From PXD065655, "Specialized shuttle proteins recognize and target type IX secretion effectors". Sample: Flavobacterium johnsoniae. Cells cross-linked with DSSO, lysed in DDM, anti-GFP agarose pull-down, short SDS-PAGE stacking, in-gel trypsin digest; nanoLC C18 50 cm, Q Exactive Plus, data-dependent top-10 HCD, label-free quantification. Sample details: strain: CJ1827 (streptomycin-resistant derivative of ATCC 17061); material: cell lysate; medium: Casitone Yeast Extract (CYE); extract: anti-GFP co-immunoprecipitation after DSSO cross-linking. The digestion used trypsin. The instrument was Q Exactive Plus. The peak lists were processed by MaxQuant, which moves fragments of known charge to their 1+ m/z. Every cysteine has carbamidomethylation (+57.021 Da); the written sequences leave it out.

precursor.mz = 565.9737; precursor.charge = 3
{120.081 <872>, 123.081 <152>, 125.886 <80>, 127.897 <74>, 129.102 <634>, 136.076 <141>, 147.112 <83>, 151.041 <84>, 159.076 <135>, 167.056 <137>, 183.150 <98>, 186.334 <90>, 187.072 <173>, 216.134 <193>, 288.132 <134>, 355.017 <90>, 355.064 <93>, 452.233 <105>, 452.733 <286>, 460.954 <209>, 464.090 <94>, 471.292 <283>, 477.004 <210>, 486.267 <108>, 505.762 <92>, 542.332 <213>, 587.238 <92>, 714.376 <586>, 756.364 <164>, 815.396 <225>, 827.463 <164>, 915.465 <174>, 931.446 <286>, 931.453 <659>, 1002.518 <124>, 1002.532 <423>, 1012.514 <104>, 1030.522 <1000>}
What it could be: {"AGDWGGLVILGDAPINK": "highly likely, 90%"}
Modifications: none
Monoisotopic mass: 1694.8992 Da
Mass error: +0.1 ppm
Intensity explained: 24%
Backbone bonds with an ion: 6 of 16
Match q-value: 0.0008
Protein match: T9SS C-terminal target domain-containing protein (SAMN05444388_104392, A0A1M5N246)
Protein's organism: Flavobacterium johnsoniae
Neutral mass: 1694.899 Da
Residues whose order the peaks leave open: A1-V8, G11-D12, P14-N16
Fragment annotation: y1-H2O at 129.102, y1 at 147.112, y4 at 471.292, y5 at 542.332, y7 at 714.376, b8 at 756.364, y8 at 827.463